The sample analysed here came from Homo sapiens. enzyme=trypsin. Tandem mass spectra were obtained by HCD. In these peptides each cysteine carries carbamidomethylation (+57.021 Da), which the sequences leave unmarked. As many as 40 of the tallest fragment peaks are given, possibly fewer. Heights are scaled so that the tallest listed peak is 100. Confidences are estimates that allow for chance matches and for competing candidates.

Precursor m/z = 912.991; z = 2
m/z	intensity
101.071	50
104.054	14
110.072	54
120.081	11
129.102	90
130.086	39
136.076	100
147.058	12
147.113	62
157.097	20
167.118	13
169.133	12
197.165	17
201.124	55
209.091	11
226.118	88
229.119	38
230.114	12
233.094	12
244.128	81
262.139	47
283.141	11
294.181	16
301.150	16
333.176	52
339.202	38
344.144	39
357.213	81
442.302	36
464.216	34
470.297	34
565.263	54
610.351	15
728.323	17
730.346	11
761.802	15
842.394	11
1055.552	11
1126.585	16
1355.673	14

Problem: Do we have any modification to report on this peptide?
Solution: None to report.

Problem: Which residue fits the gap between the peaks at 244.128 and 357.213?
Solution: Spacing 113.085 -> leucine or isoleucine (L/I), residue mass 113.084.

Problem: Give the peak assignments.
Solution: {"136.08": "immonium Y", "129.10": "y1-H2O", "226.12": "b2-H2O", "244.13": "b2", "357.21": "b3", "147.11": "y1", "201.12": "DL-CO internal", "565.26": "y5", "333.18": "y3", "101.07": "immonium Q", "262.14": "y2", "130.09": "y1-NH3", "339.20": "b3-H2O", "229.12": "DL internal", "442.30": "a4", "464.22": "y4", "470.30": "b4", "728.32": "y6", "301.15": "TQA internal", "1126.59": "y10", "104.05": "immonium M", "1355.67": "y12", "230.11": "TQ internal", "233.09": "TM internal", "283.14": "TQA-H2O internal", "1055.55": "y9"}

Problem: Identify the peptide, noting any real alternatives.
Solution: {"KDLITQATLLYTMADK": "almost certain"}

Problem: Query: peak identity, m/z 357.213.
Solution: Ion: b3. m/z: 357.213. Corresponds to the first 3 residues (KDL), charge 1+.